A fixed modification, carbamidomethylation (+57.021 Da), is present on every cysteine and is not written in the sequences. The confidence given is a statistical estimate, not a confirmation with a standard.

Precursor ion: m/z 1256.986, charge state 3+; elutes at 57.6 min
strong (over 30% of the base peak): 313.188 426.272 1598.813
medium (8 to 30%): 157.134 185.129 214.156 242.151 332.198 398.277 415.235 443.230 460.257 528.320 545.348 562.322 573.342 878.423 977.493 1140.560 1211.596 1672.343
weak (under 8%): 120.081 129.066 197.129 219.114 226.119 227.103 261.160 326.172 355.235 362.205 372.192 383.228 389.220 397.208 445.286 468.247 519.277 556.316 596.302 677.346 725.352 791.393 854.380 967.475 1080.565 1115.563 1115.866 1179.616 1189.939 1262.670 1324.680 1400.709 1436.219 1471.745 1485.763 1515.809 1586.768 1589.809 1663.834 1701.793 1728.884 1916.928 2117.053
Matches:
  ALQIFPEVAAQEEILSISKDDFIAYVSNDSLNTK - 0.99
Formula: C169H266N40O57; Calculated mass: 3767.9146 Da; Cleavages seen: 22 of 33; Source protein: Kelch-like protein 29 (KLHL29, Q96CT2); Position in protein: 459-492; Residues the ladder does not order: A1-L2, P6-E7, A10-I14, S16-I17, S18-K19, S30-L31, N32-K34
Labelled peaks:
- 362.205: y3 +NTK
- 562.322: y5 +SL
- 677.346: y6 +D
- 791.393: y7 +N
- 878.423: y8 +S
- 977.493: y9 +V
- 1140.560: y10 +Y
- 1211.596: y11 +A
- 1324.680: y12 +I
- 1471.745: y13 +F
- 1586.768: y14 +D
- 1701.793: y15 +D
- 1916.928: y17 +SK
- 2117.053: y19 +SI
- 1115.563: y20^2 +L
- 1400.709: y25^2
- 1436.219: y26^2 +A
- 1485.763: y27^2 +V
- 1598.813: y29^2 +PE
- 1672.343: y30^2 +F
- 1728.884: y31^2 +I
- 185.129: b2 +AL
- 313.188: b3 +Q
- 426.272: b4 +I
- 573.342: b5 +F
- 1589.809: y29-H2O^2
- 1663.834: y30-NH3^2
- 556.316: b5-NH3
- 157.134: a2
- 398.277: a4
- 545.348: a5
- 214.156: int(LQ-CO)
- 227.103: int(PE)
- 242.151: int(LQ)
- 261.160: int(IF)
- 326.172: int(PEV)
- 332.198: int(FIA)
- 355.235: int(LQI)
- 389.220: int(QIF)
- 397.208: int(PEVA)
- 468.247: int(PEVAA)
- 596.302: int(PEVAAQ)
- 120.081: F immonium

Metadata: The specimen is from Homo sapiens. Fragmented using HCD.